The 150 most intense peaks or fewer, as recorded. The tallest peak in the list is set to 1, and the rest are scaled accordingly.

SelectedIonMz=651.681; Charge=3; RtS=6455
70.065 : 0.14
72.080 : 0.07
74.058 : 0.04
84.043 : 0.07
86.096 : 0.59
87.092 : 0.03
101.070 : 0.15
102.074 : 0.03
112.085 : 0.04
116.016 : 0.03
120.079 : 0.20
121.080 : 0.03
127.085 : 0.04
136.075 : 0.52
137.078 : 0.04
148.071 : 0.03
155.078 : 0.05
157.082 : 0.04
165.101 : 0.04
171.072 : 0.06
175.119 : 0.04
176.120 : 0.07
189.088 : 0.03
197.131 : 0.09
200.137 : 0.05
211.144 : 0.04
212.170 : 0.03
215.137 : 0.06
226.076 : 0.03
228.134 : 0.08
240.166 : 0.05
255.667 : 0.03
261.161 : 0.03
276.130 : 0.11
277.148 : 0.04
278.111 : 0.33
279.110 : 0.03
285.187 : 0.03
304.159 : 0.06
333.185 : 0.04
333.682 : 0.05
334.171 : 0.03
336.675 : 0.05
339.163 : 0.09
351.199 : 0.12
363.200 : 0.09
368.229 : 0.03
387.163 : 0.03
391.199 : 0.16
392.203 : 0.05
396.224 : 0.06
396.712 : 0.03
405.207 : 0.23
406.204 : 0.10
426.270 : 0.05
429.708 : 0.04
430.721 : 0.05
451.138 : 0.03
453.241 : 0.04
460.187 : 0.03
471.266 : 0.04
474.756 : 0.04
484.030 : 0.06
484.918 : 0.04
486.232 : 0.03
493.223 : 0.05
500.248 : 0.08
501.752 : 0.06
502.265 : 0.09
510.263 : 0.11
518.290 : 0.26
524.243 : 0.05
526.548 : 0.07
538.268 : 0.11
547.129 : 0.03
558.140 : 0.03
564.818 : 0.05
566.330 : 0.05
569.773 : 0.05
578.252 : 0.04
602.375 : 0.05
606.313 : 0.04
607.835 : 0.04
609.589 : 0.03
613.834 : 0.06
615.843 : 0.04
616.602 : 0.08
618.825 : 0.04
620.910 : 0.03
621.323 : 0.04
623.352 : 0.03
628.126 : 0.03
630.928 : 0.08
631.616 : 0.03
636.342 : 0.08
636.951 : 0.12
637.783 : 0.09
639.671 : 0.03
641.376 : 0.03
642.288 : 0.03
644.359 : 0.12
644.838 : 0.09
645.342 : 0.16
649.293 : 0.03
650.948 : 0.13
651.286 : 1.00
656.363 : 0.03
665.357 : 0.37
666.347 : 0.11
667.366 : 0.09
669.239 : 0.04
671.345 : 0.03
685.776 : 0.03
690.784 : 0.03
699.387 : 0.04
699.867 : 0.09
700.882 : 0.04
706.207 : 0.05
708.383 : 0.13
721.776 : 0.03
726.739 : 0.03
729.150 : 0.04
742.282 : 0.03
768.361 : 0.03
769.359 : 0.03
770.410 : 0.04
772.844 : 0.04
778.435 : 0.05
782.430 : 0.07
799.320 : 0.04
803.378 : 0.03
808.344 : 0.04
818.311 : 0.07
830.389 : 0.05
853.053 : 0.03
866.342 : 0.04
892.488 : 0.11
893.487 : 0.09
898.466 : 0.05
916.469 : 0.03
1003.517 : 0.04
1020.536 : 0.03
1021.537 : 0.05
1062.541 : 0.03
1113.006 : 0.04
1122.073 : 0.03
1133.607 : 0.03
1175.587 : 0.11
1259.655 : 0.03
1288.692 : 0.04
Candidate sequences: {"GGYLFQGPIQNLFLTER": "secure, 99%"}
Mods: none | Chemical formula: C91H137N23O25 | Monoisotopic mass: 1952.0156 Da | Bond coverage: 14 of 16 | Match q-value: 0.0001 | Protein: Fe3+-hydroxamate ABC transporter substrate-binding protein (HFX_1529, I3R4S6) | Protein positions: 358-374 | Protein's organism: Haloferax mediterranei
Fragment assignments: 70.065 P immonium, 74.058 T immonium, 84.043 E-H2O immonium, 86.096 L/I immonium, 101.070 Q immonium, 102.074 Q immonium M+1, 112.085 R-NH3 immonium, 120.079 F immonium, 136.075 Y immonium, 137.078 Y immonium M+1, 175.119 y(1), 200.137 int NL-CO, 211.144 int PI, 215.137 int LT, 228.134 int NL, 261.161 int LF, 278.111 b(3), 304.159 y(2), 333.185 y(5)²⁺, 363.200 a(4), 391.199 b(4), 392.203 b(4) M+1, 396.224 int QGPI, 405.207 y(3), 453.241 int PIQN, 502.265 y(8)-NH3²⁺, 518.290 y(4), 538.268 b(5), 566.330 int PIQNL, 615.843 y(10)²⁺, 644.359 y(11)²⁺, 649.293 b(6)-NH3, 665.357 y(5), 699.387 y(12)-H2O²⁺, 699.867 y(12)-NH3²⁺, 708.383 y(12)²⁺, 778.435 y(6), 803.378 b(8)-NH3, 892.488 y(7), 893.487 y(7) M+1, 916.469 b(9)-NH3, 1003.517 y(8)-NH3, 1020.536 y(8), 1133.607 y(9), 1175.587 b(11), 1288.692 b(12)

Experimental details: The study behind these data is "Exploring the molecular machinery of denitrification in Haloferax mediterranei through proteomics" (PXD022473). The biological source of the sample is Haloferax mediterranei ATCC 33500. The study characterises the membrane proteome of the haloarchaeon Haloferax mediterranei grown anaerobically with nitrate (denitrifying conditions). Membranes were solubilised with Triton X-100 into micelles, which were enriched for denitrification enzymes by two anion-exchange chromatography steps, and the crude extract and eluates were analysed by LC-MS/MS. Sample conditions: strain: R-4 (ATCC 33500); material: membrane fraction (detergent micelles); genotype: wild type; treatment: anaerobic with 50 mM nitrate (denitrifying); time: 6 days anaerobic incubation; medium: 20% salt water with 0.5% yeast extract; extract: Triton X-100 solubilised membrane proteins; method: reversed-phase peptide LC, positive ESI QTOF, Auto MS/MS. Digestion of the proteins employed trypsin. Fragmentation mode: CID.